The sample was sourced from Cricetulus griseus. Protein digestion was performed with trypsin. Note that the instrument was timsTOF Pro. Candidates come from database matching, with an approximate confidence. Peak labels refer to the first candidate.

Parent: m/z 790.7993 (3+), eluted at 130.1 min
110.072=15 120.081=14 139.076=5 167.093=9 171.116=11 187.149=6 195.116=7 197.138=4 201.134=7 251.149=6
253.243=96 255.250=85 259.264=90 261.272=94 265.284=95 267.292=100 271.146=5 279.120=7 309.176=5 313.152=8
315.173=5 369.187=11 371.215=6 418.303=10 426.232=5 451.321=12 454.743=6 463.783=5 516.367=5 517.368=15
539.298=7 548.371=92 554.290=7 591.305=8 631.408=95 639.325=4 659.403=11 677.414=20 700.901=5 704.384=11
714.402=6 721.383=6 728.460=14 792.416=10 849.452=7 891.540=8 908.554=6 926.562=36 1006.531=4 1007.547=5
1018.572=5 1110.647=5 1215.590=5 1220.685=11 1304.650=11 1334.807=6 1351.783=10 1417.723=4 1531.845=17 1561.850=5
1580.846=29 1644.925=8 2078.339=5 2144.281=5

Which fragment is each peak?
631.41,b3
548.37,y2
926.56,b6
677.41,y3
517.37,b2
728.46,b4
451.32,y1
1220.69,b9-18
659.40,y3-18
1351.78,b10
418.30,b1
313.15,int(PSQ)
891.54,y5
554.29,int(PSQLQ)
714.40,y10-17(2+)
908.55,b6-18
426.23,int(PSQL)
1110.65,b8

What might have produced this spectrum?
[+304.2071]-LVNPPTPSQLQTLEPK[+304.2071]
Est. probability: 99%

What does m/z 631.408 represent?
m/z 631.408 is due to b3, that is, the first 3 residues (LVN), charge 1+.

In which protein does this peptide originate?
Acyl-coenzyme A thioesterase 8 (LOC100761464, A0A8C2QIH6), residues 190 to 205 (not unique: other genes encoding it, 1).

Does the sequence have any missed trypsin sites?
The peptide contains none.

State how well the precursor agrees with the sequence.
Theoretical m/z = 790.8011, thus error = -2.3 ppm.